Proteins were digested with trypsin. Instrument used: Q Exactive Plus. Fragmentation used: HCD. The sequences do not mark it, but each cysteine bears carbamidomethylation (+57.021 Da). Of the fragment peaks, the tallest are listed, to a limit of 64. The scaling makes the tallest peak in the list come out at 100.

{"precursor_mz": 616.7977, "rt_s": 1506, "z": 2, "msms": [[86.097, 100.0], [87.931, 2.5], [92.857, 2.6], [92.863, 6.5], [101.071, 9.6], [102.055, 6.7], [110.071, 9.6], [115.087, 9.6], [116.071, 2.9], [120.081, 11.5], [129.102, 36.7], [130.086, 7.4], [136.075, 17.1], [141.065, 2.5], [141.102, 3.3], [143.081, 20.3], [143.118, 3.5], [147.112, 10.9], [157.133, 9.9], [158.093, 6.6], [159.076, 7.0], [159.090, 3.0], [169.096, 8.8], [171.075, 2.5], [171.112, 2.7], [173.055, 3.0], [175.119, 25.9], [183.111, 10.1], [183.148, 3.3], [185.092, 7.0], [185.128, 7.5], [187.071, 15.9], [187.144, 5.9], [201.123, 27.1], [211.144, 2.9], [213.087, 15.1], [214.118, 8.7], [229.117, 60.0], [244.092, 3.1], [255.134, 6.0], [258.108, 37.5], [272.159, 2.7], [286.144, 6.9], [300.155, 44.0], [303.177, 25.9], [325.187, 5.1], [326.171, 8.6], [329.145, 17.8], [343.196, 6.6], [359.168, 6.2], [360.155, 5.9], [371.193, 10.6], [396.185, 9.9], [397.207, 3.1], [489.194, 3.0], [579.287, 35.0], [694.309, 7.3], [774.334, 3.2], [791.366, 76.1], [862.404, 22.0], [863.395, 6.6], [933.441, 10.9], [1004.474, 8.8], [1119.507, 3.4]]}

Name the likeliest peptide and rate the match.
LDAAAPDFEQR (0.99)

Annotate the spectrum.
86.097: imm L/I | 101.071: imm Q | 102.055: imm E | 115.087: internal AA-CO | 120.081: imm F | 141.102: internal AP-CO | 143.081: internal AA | 158.093: y1-NH3 | 159.076: internal DA-CO | 169.096: internal AP | 175.119: y1 | 185.092: internal PD-CO | 187.071: internal DA | 201.123: a2 | 213.087: internal PD | 214.118: internal AAA | 229.117: b2 | 258.108: internal EQ | 272.159: a3 | 300.155: b3 | 303.177: y2 | 329.145: internal DAAA | 343.196: a4 | 360.155: internal PDF | 371.193: b4 | 396.185: y6++ | 489.194: internal PDFE | 579.287: y4 | 694.309: y5 | 774.334: y6-NH3 | 791.366: y6 | 862.404: y7 | 933.441: y8 | 1004.474: y9 | 1119.507: y10